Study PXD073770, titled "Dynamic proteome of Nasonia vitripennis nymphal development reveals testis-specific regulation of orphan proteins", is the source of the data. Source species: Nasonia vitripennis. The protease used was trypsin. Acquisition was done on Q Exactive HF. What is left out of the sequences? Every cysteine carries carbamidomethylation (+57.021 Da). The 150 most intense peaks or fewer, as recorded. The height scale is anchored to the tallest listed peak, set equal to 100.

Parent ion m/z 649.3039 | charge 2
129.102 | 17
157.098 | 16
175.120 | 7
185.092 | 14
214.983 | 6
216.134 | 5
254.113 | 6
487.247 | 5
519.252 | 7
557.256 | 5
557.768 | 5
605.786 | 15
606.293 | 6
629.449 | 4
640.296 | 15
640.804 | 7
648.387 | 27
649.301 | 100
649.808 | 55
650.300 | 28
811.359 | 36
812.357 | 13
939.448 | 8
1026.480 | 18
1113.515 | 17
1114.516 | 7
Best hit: SPSSKYETQDR - 0.99
Calculated mass: 1296.5946 Da
Precursor error: -1.0 ppm
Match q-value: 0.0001
From protein: Phosphoenolpyruvate carboxykinase [GTP] (100115526, A0A7M7G288)
Location: 101-111
Organism: Nasonia vitripennis
Measured neutral mass: 1296.593 Da
Fragment annotation: 157.098 -> a_2, 175.120 -> y_1, 185.092 -> b_2, 216.134 -> int SK, 254.113 -> b_3-H2O, 487.247 -> b_5, 519.252 -> y_4, 557.256 -> y_9 2+, 605.786 -> y_10 2+, 606.293 -> y_10 2+ 13C, 640.296 -> parent-H2O 2+, 640.804 -> parent-H2O 2+ 13C, 649.301 -> parent 2+, 649.808 -> parent 2+ 13C, 811.359 -> y_6, 812.357 -> y_6 13C, 939.448 -> y_7, 1026.480 -> y_8, 1113.515 -> y_9, 1114.516 -> y_9 13C